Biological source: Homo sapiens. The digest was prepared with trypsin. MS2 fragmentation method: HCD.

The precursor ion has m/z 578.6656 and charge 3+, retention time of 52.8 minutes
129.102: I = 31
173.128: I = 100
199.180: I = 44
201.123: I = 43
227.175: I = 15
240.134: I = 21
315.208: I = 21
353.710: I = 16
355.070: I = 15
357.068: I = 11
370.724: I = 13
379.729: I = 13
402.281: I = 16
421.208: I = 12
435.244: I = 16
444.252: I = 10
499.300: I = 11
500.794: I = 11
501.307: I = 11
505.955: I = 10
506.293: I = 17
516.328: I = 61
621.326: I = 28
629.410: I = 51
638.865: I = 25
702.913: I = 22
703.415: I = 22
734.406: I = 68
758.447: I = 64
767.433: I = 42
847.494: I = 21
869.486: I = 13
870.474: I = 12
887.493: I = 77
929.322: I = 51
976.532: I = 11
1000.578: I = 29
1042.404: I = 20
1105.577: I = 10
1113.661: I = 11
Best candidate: SLEKYIIEELNVRK
P(correct): 99%
Alternatives: none
Molecular formula: C78H132N20O24 | Theoretical neutral mass: 1732.9723 Da | Mass error: +1.5 ppm | Intensity explained: 84% | Cleavages seen: 10 of 13 | Taxon: Homo sapiens
Fragment matches: 129.10 = y1-H2O, 173.13 = a2, 199.18 = internal II-CO, 201.12 = b2, 227.18 = internal II, 315.21 = y5 2+, 370.72 = y6-H2O 2+, 379.73 = y6 2+, 402.28 = y3, 421.21 = internal EKY, 435.24 = y7-H2O 2+, 444.25 = y7 2+, 499.30 = y4-NH3, 500.79 = y8 2+, 516.33 = y4, 621.33 = b5, 629.41 = y5, 638.87 = y10 2+, 702.91 = y11 2+, 703.42 = y11 2+ isotope, 734.41 = b6, 758.45 = y6, 767.43 = y12 2+, 847.49 = b7, 869.49 = y7-H2O, 870.47 = y7-NH3, 887.49 = y7, 976.53 = b8, 1000.58 = y8, 1105.58 = b9, 1113.66 = y9